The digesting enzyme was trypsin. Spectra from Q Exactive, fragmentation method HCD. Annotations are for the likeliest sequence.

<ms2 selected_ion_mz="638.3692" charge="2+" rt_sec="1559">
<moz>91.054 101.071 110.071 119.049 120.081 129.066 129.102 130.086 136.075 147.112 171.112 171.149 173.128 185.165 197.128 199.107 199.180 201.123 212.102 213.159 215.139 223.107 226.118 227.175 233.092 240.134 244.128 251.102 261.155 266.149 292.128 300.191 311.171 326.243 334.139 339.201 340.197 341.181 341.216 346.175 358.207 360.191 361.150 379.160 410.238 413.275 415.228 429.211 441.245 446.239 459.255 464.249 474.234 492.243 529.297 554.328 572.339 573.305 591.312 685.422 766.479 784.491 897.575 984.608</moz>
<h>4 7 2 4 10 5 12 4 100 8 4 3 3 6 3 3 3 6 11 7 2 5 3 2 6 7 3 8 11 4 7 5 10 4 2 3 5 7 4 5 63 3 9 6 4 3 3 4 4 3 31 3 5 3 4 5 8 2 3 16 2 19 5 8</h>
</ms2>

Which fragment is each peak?
imm Y: 136.075
y3: 358.207
y4: 459.255
y7: 784.491
y6: 685.422
y1-H2O: 129.102
internal-PN: 212.102
y2: 261.155
b4-H2O: 361.150
y5: 572.339
y9: 984.608
internal-YS: 251.102
y1: 147.112
b3: 292.128
y3-NH3: 341.181
internal-LV: 213.159
a2: 101.071
internal-SL: 201.123
internal-YS-H2O: 233.092
b4: 379.160
internal-LV-CO: 185.165
b2: 129.066
y3-H2O: 340.197
y8: 897.575
internal-YS-CO: 223.107
internal-SLV: 300.191
y5-H2O: 554.328
b5-H2O: 474.234
y4-H2O: 441.245
y1-NH3: 130.086
internal-TP-CO: 171.112
internal-LVI: 326.243
internal-TP: 199.107
internal-LT-H2O: 197.128
internal-SL-CO: 173.128
b5: 492.243
internal-IL-CO: 199.180
a5: 464.249
y2-NH3: 244.128
internal-SLVI: 413.275
b6: 591.312
internal-LT: 215.139
b6-H2O: 573.305
y7-H2O: 766.479
internal-IL: 227.175

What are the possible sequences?
- GAYSLVILTPNK: 0.99

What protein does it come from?
Amidophosphoribosyltransferase (purF, A3DEV2, Acetivibrio thermocellus), residues 189 to 200.

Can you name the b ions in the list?
b2, b3, b4, b5 and b6.

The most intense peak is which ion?
The ion at m/z 136.075 is imm Y, corresponding to the immonium ion of tyrosine.